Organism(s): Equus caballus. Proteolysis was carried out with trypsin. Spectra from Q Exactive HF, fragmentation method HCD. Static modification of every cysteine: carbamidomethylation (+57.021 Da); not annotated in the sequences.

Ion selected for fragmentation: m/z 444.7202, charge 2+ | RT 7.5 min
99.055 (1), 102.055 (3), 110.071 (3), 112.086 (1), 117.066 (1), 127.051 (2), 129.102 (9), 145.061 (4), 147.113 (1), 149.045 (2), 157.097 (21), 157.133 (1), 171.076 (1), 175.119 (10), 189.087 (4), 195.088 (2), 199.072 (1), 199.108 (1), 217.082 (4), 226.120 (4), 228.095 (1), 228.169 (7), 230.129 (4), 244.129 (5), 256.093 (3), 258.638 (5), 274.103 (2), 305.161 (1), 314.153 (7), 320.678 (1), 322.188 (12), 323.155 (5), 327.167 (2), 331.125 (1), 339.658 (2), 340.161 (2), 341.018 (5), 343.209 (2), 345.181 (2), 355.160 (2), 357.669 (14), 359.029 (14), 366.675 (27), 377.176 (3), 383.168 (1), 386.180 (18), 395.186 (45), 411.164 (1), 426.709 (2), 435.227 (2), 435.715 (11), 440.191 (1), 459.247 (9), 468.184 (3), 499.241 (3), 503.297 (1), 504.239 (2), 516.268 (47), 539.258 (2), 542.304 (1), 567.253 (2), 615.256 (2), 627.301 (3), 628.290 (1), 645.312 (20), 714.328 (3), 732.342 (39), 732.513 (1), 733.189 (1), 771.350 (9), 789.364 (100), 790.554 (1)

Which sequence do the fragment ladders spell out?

A neutral mass of 887.426 Da follows from the precursor at m/z 444.7202 with charge 2+.

From the C-terminus, the y series, with water plus one proton (19.018) as its origin:
y1 175.119: +156.101 = R
y2 322.188: +147.069 = F
y3 459.247: +137.059 = H
y4 516.268: +57.021 = G
y5 645.312: +129.044 = E
y6 732.342: +87.030 = S
y7 789.364: +57.022 = G
Step from the last y ion to MH+: 99.07 = V

b ladder, read from the N-terminal end, beginning with a proton (1.007):
b? 157.097: +156.090 = possibly R, or G + V
b? 244.129: +87.032 = S
b? 567.253: +323.124 = possibly H + W
b? 714.328: +147.075 = F
Step from the last b ion to MH+ less water: 156.09 = R

We match the spectrum to VGSEGHFR, calculated mass 887.425 Da.

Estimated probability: 99%
Annotated peaks:
immonium E	102.055
immonium H	110.071
immonium R-NH3	112.086
int GS-CO	117.066
int GS-H2O	127.051
a2	129.102
int GS	145.061
b2	157.097
y1	175.119
int SE-CO	189.087
int GH	195.088
int SE-H2O	199.072
int SE	217.082
b3-H2O	226.120
b3	244.129
int GSE-H2O	256.093
y4(2+)	258.638
int GSE	274.103
y2-NH3	305.161
y5-H2O(2+)	314.153
y2	322.188
y5(2+)	323.155
int GSEG	331.125
b4-H2O	355.160
y6(2+)	366.675
y7-H2O(2+)	386.180
y7(2+)	395.186
int SEGH	411.164
precursor-H2O(2+)	435.715
y3	459.247
y4-NH3	499.241
y4	516.268
a6	539.258
b6	567.253
y5-H2O	627.301
y5-NH3	628.290
y5	645.312
b7	714.328
y6	732.342
y7-H2O	771.350
y7	789.364